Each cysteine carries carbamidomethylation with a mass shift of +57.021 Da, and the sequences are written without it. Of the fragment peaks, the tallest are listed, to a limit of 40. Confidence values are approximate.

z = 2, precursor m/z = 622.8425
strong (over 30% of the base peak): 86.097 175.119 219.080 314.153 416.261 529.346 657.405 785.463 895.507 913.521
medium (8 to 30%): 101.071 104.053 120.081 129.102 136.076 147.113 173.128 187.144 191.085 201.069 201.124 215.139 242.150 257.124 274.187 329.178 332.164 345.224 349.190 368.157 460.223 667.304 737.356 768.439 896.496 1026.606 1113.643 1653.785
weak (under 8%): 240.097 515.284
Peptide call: MSIQQQIAAVR (0.99)
Chemical formula: C52H93N17O16S
Mass error: -0.2 ppm
Precursor neutral mass: 1243.670 Da
Ion assignments: 86.097 [immonium L/I]; 101.071 [immonium Q]; 104.053 [immonium M]; 173.128 [int(SI-CO)]; 175.119 [y1]; 191.085 [a2]; 201.069 [b2-H2O]; 201.124 [int(SI)]; 219.080 [b2]; 242.150 [int(IQ)]; 257.124 [int(QQ)]; 274.187 [y2]; 314.153 [b3-H2O]; 332.164 [b3]; 345.224 [y3]; 416.261 [y4]; 460.223 [b4]; 529.346 [y5]; 657.405 [y6]; 768.439 [y7-NH3]; 785.463 [y7]; 896.496 [y8-NH3]; 913.521 [y8]; 1026.606 [y9]; 1113.643 [y10]

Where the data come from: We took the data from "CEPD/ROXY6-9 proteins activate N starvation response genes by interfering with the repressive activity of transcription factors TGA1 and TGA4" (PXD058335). organism=Arabidopsis thaliana. Conditions of this sample: strain: Col-0; material: root; treatment: biotin 150 µM, 1 h; extract: streptavidin pull-down of biotinylated proteins. Proteins were proteolysed with trypsin. Recorded on Q Exactive HF. Peaks come from MaxQuant's processed lists, in which most multiply charged fragments are given as 1+.